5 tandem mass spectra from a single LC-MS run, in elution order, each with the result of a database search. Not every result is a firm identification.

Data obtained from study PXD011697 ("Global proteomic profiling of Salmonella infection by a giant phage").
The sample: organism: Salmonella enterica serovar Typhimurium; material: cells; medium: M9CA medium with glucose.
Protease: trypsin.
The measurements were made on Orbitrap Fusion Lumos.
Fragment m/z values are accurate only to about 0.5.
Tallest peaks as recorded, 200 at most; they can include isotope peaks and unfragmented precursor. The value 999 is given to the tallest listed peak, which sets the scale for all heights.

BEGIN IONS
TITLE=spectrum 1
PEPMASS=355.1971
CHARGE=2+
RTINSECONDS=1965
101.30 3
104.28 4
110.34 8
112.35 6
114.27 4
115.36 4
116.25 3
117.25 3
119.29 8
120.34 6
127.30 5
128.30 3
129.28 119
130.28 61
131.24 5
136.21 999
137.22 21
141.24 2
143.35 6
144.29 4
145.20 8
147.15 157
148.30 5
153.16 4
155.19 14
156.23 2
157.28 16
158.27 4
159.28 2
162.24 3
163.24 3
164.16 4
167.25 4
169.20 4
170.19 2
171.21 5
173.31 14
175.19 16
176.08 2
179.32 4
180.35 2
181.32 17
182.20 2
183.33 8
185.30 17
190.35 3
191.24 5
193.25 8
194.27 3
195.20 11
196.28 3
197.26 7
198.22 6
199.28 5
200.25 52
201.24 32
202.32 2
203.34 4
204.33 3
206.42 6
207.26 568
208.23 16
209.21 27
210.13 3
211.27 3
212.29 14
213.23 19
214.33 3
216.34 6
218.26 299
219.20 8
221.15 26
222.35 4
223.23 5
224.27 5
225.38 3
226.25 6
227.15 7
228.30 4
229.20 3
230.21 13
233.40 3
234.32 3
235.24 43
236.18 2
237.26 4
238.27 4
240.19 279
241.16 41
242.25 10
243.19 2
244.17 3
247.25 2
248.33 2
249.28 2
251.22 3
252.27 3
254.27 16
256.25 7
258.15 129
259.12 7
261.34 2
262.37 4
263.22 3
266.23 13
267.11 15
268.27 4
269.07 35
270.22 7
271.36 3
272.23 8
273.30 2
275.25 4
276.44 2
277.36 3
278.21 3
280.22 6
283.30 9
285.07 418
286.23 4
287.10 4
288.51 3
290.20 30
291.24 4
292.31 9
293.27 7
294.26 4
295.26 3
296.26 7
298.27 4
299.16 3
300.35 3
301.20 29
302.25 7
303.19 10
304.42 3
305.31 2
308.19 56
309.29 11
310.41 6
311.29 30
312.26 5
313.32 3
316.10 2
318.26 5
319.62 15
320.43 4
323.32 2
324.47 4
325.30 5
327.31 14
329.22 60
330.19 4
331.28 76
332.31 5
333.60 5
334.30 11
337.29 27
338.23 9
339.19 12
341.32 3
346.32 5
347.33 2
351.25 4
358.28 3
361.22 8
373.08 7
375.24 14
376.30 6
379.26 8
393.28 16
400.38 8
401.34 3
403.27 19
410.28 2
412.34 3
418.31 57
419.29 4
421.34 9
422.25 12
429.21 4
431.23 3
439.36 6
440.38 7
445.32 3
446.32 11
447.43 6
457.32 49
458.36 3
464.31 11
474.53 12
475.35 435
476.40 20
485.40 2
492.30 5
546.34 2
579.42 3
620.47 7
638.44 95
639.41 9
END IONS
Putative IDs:
#1 AYGSLAK 95%
Elemental formula: C32H52N8O10 | Mass error: -1.4 ppm
Ion assignments: y1 (147.15) | y2 (218.26) | y3 (331.28) | y4 (418.31) | y5 (475.35) | y6 (638.44) | b2 (235.24) | y1-H2O (129.28) | y2-H2O (200.25) | y5-H2O (457.32) | a2 (207.26) | Imm-Y (136.21) | y4 isotope (419.29) | y5-H2O isotope (458.36) | y5 isotope (476.40) | y6 isotope (639.41)

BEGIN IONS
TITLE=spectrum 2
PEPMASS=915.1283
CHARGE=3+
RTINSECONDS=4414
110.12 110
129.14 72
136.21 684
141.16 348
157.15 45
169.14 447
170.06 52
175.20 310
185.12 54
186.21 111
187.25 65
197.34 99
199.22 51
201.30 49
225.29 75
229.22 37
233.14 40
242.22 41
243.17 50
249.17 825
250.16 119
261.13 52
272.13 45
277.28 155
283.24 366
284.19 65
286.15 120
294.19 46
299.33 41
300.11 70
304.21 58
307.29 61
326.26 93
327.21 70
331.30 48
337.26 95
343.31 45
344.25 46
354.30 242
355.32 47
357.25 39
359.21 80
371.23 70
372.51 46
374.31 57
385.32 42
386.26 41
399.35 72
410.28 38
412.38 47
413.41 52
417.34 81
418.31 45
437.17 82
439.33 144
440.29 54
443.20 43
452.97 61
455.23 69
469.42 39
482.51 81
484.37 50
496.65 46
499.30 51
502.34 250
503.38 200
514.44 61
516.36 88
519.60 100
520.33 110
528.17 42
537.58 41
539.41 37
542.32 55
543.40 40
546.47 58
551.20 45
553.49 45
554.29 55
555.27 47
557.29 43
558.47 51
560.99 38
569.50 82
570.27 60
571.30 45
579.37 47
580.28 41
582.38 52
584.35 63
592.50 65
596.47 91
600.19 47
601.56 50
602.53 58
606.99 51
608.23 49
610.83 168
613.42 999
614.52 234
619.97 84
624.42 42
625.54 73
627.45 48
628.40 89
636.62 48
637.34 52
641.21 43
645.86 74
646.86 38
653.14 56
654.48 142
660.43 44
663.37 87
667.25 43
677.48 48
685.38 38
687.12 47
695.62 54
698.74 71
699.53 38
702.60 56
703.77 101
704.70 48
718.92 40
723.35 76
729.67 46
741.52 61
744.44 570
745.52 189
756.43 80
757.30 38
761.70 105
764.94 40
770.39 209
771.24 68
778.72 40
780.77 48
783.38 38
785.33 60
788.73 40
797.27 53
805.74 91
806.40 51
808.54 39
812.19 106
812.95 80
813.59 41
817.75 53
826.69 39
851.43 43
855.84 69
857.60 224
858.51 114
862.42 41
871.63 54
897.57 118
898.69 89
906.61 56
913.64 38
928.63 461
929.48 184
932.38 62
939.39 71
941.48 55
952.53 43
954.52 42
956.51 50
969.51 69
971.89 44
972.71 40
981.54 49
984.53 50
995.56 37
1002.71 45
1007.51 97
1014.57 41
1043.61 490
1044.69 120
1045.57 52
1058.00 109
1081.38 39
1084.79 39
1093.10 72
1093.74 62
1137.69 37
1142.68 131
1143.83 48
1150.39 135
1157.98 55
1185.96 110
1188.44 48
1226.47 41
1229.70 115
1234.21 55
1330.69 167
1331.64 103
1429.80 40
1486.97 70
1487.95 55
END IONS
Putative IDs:
#1 LYPANATTNSSHGVTSVDAIMPVLER 99%
Elemental formula: C118H191N33O40S | Mass error: -0.6 ppm
Ion assignments: y1 (175.20) | y2 (304.21) | y3 (417.34) | y4 (516.36) | y5 (613.42) | y6 (744.44) | y7 (857.60) | y8 (928.63) | y9 (1043.61) | y10 (1142.68) | y11 (1229.70) | y12 (1330.69) | y13 (1429.80) | y22 2+ (1150.39) | y23 2+ (1185.96) | b2 (277.28) | b3 (374.31) | y2-H2O (286.15) | y5-NH3 (596.47) | a2 (249.17) | Imm-H (110.12) | Imm-Y (136.21) | y5 isotope (614.52) | y6 isotope (745.52) | y7 isotope (858.51) | y9 isotope (1044.69) | y10 isotope (1143.83) | y12 isotope (1331.64)

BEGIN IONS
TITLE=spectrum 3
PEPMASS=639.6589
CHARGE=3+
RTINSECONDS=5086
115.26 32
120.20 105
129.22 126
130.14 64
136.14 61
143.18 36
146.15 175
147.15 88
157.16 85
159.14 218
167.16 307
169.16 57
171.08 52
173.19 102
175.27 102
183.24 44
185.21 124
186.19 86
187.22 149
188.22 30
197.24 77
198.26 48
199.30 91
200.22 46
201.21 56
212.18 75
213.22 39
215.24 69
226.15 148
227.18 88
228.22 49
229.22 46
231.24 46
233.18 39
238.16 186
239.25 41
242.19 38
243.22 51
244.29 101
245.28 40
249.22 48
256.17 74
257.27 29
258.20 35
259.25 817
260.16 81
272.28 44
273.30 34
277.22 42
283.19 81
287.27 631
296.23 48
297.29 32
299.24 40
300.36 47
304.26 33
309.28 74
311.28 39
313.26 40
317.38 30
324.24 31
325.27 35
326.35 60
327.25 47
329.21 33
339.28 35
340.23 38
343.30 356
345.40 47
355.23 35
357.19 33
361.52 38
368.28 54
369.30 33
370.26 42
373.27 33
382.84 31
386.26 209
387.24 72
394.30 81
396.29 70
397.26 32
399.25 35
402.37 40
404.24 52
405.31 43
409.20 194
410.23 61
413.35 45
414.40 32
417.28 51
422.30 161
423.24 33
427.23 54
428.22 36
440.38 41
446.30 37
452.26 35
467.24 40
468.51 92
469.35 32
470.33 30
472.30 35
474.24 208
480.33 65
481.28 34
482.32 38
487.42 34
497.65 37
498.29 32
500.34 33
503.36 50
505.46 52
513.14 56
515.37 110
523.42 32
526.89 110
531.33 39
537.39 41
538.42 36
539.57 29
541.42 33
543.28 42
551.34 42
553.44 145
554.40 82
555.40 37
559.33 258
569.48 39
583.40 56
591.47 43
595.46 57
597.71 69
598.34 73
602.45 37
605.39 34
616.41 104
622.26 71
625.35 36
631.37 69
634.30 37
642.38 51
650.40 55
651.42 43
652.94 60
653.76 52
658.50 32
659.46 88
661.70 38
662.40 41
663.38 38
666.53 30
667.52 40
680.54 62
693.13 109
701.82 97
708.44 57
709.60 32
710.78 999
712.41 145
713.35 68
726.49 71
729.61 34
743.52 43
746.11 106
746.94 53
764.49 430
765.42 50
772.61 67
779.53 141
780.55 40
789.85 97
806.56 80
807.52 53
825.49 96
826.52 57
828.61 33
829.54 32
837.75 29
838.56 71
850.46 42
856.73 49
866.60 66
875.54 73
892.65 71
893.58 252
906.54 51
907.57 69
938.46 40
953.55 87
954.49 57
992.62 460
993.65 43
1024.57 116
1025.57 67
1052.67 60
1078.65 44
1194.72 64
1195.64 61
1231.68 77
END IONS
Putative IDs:
#1 (pyro)-QMPSAPQGLAQLASHIER 99%
Elemental formula: C82H133N25O26S | Mass error: -1.3 ppm
Ion assignments: y1 (175.27) | y2 (304.26) | y3 (417.28) | y6 (712.41) | y7 (825.49) | y8 (953.55) | y9 (1024.57) | y11 (1194.72) | y13 2+ (710.78) | y14 2+ (746.11) | y15 2+ (789.85) | y15 3+ (526.89) | y16 3+ (559.33) | b3 (340.23) | b4 (427.23) | b5 (498.29) | b9 (893.58) | y1-H2O (157.16) | b2-NH3 (226.15) | b4-H2O (409.20) | y6 isotope (713.35) | y7 isotope (826.52) | y8 isotope (954.49) | y9 isotope (1025.57)

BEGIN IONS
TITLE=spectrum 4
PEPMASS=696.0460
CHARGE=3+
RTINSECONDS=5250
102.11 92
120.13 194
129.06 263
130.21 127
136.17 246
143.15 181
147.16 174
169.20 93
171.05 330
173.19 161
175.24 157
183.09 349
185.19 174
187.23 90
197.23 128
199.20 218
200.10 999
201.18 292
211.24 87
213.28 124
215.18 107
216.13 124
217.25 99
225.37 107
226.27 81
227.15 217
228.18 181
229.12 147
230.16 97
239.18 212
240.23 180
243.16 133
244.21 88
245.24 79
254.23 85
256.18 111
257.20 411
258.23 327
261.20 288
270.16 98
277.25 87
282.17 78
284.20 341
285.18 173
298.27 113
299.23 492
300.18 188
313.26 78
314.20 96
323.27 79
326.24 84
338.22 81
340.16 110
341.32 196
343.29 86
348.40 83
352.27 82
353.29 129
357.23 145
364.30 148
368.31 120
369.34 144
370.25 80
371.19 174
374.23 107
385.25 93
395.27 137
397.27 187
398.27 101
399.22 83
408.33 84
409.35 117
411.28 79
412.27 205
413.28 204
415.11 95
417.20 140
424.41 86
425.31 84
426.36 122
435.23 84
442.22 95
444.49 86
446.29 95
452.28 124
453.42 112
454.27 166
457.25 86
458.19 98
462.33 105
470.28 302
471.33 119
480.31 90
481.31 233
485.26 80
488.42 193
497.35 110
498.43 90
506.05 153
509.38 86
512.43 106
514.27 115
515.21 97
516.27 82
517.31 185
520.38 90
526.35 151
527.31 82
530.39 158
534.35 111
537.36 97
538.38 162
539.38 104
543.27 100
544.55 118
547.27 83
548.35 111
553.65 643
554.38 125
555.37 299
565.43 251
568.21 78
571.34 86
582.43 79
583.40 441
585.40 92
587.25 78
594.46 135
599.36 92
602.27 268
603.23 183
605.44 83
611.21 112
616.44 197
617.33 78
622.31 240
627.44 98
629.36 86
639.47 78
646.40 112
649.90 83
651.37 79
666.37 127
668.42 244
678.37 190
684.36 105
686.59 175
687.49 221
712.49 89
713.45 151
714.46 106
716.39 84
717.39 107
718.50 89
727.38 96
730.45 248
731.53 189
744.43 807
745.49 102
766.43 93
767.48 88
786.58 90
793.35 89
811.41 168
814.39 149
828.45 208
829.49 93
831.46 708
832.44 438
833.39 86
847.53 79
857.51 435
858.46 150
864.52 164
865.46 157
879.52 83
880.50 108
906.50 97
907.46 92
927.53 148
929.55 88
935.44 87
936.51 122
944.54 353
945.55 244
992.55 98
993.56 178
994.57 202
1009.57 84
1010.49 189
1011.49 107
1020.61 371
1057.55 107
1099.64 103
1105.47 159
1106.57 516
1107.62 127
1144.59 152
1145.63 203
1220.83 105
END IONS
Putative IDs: no reliable match

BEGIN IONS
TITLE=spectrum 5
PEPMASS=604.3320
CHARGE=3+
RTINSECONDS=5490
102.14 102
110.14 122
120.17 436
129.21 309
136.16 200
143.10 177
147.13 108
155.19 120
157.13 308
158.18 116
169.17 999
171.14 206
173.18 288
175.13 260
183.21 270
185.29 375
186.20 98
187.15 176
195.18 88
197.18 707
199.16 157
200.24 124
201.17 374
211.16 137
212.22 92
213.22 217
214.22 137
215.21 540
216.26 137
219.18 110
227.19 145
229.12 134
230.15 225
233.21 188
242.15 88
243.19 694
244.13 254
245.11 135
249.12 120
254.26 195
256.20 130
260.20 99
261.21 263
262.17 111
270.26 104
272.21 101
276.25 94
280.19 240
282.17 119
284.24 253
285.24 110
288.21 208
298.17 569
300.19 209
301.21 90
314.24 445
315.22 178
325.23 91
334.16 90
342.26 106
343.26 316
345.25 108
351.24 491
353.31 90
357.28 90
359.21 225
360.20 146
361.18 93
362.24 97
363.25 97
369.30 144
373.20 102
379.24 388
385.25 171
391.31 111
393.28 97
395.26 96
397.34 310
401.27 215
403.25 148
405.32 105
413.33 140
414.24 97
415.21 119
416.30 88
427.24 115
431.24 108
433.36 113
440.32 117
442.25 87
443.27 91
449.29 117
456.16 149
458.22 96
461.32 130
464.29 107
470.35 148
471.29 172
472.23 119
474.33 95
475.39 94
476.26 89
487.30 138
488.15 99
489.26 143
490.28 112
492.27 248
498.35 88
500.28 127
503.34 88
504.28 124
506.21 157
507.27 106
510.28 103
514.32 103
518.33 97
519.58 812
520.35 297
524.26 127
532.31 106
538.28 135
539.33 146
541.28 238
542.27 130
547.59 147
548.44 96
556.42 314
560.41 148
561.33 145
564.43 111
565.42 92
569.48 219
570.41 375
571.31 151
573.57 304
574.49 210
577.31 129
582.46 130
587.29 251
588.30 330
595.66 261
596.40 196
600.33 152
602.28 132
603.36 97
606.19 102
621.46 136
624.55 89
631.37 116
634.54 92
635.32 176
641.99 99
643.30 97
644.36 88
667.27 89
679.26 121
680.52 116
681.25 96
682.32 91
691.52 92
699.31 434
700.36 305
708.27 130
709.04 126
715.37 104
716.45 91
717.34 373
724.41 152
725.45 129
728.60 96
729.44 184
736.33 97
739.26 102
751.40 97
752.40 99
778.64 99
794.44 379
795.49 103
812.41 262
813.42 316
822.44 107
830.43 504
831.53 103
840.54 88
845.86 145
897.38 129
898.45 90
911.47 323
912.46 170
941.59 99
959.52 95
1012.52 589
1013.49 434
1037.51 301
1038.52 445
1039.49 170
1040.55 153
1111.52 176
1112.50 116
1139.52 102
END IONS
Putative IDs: not identified